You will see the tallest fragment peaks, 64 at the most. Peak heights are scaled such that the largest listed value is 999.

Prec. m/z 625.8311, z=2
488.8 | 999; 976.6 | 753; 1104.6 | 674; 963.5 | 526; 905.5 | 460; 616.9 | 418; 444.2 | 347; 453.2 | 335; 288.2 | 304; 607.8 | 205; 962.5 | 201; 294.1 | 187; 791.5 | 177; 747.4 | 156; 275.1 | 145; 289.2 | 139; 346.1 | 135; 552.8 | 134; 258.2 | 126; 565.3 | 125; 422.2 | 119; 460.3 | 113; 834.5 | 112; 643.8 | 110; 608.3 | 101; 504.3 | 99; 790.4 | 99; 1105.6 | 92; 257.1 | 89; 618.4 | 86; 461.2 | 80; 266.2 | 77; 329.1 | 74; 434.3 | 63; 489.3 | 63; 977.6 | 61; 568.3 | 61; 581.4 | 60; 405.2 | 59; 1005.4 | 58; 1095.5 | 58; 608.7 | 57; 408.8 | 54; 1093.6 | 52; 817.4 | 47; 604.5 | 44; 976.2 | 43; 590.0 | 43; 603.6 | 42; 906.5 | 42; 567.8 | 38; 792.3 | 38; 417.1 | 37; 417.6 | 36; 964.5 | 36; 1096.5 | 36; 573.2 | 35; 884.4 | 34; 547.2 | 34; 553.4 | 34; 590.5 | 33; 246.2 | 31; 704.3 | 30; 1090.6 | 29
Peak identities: 257.1 y2-H2O; 258.2 y2-NH3; 275.1 y2; 329.1 y3-NH3; 346.1 y3; 417.1 y4; 434.3 b1; 504.3 y5; 547.2 b2; 590.5 a3; 616.9 p-H2O²⁺; 618.4 b3; 704.3 y7; 747.4 b4; 817.4 y8; 834.5 b5; 905.5 b6; 906.5 b6 iso1; 976.6 b7; 977.6 b7 iso1; 1104.6 b8; 1105.6 b8 iso1
Possible sequences:
#1 (tmtpro)-ELAESAAQQ 99%
Error: +0.1 ppm
Backbone bonds with an ion: 8 of 8
Precursor neutral mass: 1249.648 Da
Termini: one end was not made by the enzyme

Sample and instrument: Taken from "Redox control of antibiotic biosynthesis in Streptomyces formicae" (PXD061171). The origin of the sample is Streptomyces formicae. The sample: material: whole-cell biomass; medium: SFM agar; time: 5 days growth. Proteins were subjected to digestion with trypsin. MS/MS on Orbitrap Eclipse, fragmentation by CID. MS2 resolution: low (0.5 m/z tolerance).